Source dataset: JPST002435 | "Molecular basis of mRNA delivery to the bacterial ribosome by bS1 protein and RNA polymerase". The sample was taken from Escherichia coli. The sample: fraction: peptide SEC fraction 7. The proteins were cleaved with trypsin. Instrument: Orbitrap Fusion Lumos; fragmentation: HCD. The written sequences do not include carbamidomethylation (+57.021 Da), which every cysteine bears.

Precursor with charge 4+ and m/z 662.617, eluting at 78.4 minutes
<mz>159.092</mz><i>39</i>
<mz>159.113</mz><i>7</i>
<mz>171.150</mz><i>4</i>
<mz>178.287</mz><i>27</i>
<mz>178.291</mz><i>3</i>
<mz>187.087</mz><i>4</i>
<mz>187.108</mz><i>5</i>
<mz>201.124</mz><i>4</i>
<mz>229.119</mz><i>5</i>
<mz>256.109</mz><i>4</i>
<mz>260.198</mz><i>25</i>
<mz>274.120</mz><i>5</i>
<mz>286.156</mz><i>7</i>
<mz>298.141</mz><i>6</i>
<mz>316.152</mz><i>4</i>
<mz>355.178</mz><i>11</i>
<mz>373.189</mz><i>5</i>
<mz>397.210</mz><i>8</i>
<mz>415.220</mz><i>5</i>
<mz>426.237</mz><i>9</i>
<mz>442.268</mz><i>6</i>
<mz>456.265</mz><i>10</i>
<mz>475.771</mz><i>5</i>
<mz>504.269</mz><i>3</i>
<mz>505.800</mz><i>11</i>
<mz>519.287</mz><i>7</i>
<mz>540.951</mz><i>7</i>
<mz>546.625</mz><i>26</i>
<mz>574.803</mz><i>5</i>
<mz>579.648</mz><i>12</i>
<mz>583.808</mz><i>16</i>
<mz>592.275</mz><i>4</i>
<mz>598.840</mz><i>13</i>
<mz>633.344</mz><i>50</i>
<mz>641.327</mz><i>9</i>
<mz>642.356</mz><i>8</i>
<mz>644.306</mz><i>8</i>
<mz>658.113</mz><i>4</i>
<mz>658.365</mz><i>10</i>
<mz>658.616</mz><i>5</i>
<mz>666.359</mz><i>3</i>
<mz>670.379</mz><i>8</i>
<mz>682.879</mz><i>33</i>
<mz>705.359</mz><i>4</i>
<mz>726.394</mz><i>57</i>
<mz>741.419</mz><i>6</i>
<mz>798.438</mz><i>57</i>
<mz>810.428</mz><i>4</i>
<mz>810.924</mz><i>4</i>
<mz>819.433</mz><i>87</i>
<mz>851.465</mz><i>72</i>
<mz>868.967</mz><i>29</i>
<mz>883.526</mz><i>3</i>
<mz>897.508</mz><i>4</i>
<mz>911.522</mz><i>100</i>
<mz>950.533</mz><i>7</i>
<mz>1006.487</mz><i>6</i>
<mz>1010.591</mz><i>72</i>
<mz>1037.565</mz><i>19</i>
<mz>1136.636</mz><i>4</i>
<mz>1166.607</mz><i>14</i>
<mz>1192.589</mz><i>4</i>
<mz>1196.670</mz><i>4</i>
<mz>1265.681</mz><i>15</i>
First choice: KAIIEDAGLVWSVVESVPIHEDIK
Estimated confidence: firm
Elemental formula: C121H195N29O37
Calculated monoisotopic mass: 2646.4269 Da
Explained intensity: 91%
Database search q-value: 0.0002
Protein: Mannonate dehydratase (uxuA, P24215)
Position in protein: 49-72
Species: Escherichia coli
Measured neutral mass: 2646.439 Da
Order taken from the database: K1-D6, P18-I19, E21-D22, I23-K24
Fragment ions:
<mz>159.092</mz><i>39</i> <imm. W>
<mz>159.113</mz><i>7</i> <internal SV-CO>
<mz>171.150</mz><i>4</i> <?>
<mz>178.287</mz><i>27</i> <?>
<mz>178.291</mz><i>3</i> <?>
<mz>187.087</mz><i>4</i> <?>
<mz>187.108</mz><i>5</i> <internal SV>
<mz>201.124</mz><i>4</i> <internal VE-CO>
<mz>229.119</mz><i>5</i> <internal VE>
<mz>256.109</mz><i>4</i> <internal WS-H2O>
<mz>260.198</mz><i>25</i> <y2>
<mz>274.120</mz><i>5</i> <internal WS>
<mz>286.156</mz><i>7</i> <internal VW>
<mz>298.141</mz><i>6</i> <internal VES-H2O>
<mz>316.152</mz><i>4</i> <internal VES>
<mz>355.178</mz><i>11</i> <internal VWS-H2O>
<mz>373.189</mz><i>5</i> <internal VWS>
<mz>397.210</mz><i>8</i> <?>
<mz>415.220</mz><i>5</i> <internal SVVE>
<mz>426.237</mz><i>9</i> <y7^2>
<mz>442.268</mz><i>6</i> <?>
<mz>456.265</mz><i>10</i> <b9^2>
<mz>475.771</mz><i>5</i> <y8^2>
<mz>504.269</mz><i>3</i> <y4>
<mz>505.800</mz><i>11</i> <b10^2>
<mz>519.287</mz><i>7</i> <y9^2>
<mz>540.951</mz><i>7</i> <?>
<mz>546.625</mz><i>26</i> <y14^3>
<mz>574.803</mz><i>5</i> <y10-H2O^2>
<mz>579.648</mz><i>12</i> <y15^3>
<mz>583.808</mz><i>16</i> <y10^2>
<mz>592.275</mz><i>4</i> <internal PIHED>
<mz>598.840</mz><i>13</i> <b11^2>
<mz>633.344</mz><i>50</i> <y11^2>
<mz>641.327</mz><i>9</i> <y5>
<mz>642.356</mz><i>8</i> <b12^2>
<mz>644.306</mz><i>8</i> <?>
<mz>658.113</mz><i>4</i> <prec-H2O^4>
<mz>658.365</mz><i>10</i> <prec-NH3^4>
<mz>658.616</mz><i>5</i> <prec-NH3^4+i>
<mz>666.359</mz><i>3</i> <?>
<mz>670.379</mz><i>8</i> <b6>
<mz>682.879</mz><i>33</i> <y12^2>
<mz>705.359</mz><i>4</i> <internal PIHEDI>
<mz>726.394</mz><i>57</i> <y13^2>
<mz>741.419</mz><i>6</i> <b7>
<mz>798.438</mz><i>57</i> <b8>
<mz>810.428</mz><i>4</i> <y14-H2O^2>
<mz>810.924</mz><i>4</i> <y14-NH3^2>
<mz>819.433</mz><i>87</i> <y14^2>
<mz>851.465</mz><i>72</i> <y7>
<mz>868.967</mz><i>29</i> <y15^2>
<mz>883.526</mz><i>3</i> <a9>
<mz>897.508</mz><i>4</i> <?>
<mz>911.522</mz><i>100</i> <b9>
<mz>950.533</mz><i>7</i> <y8>
<mz>1006.487</mz><i>6</i> <?>
<mz>1010.591</mz><i>72</i> <b10>
<mz>1037.565</mz><i>19</i> <y9>
<mz>1136.636</mz><i>4</i> <?>
<mz>1166.607</mz><i>14</i> <y10>
<mz>1192.589</mz><i>4</i> <?>
<mz>1196.670</mz><i>4</i> <b11>
<mz>1265.681</mz><i>15</i> <y11>